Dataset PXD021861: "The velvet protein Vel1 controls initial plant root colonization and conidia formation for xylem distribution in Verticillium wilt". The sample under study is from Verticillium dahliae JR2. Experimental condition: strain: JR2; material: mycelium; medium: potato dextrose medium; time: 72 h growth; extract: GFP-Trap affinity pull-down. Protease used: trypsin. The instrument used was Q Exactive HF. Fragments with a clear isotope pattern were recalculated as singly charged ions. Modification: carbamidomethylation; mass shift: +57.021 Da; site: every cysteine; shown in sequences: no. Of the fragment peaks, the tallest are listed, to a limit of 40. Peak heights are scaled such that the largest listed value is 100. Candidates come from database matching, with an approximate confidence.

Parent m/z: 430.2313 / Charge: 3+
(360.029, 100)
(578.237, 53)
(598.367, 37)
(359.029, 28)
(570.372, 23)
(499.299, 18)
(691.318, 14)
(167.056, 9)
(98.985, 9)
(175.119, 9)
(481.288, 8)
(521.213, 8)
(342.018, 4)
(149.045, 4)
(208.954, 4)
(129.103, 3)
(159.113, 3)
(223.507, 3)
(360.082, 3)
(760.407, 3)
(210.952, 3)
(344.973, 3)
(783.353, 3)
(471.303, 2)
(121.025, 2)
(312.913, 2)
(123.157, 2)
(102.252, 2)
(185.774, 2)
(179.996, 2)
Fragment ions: y1 (175.119) | y4 (521.213) | y5 (578.237) | y6 (691.318) | b5 (499.299) | b6 (598.367) | b5-18 (481.288) | a5 (471.303) | a6 (570.372)
Top hit: RLAASVIGCGER - 90%
Calculated monoisotopic mass: 1287.6718 Da | Matched intensity: 47% | Bond coverage: 5 of 11 | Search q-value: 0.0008 | Protein: Ribosomal protein L19 (BJF96_g989, A0A2J8CFP4) | Measured neutral mass: 1287.672 Da | Order taken from the database: R1-S5, C9-E11